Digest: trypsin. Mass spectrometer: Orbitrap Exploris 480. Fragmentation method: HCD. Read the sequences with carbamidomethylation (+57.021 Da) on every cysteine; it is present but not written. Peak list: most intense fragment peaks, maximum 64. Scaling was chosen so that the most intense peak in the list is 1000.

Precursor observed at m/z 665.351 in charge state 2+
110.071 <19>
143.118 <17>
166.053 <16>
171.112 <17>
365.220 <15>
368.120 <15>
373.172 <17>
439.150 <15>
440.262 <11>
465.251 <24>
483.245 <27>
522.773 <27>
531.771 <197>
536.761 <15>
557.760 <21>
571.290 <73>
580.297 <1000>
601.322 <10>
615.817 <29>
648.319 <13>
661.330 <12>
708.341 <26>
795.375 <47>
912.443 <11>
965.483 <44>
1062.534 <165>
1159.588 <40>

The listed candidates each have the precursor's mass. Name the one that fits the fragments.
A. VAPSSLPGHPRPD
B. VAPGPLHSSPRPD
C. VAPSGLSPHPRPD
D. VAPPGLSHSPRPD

Candidate D, VAPPGLSHSPRPD. The number of matched b and y ions is 6 for A, 8 for B, 6 for C and 12 for D.

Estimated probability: 0.99
Ions assigned: 571.290 is y(5); 708.341 is y(6) +H; 795.375 is y(7) +S; 965.483 is y(9) +GL; 483.245 is y(9)++; 1062.534 is y(10) +P; 531.771 is y(10)++; 1159.588 is y(11) +P; 580.297 is y(11)++; 615.817 is y(12)++ +A; 171.112 is b(2) +VA; 365.220 is b(4) +PP; 143.118 is a(2); 110.071 is imm H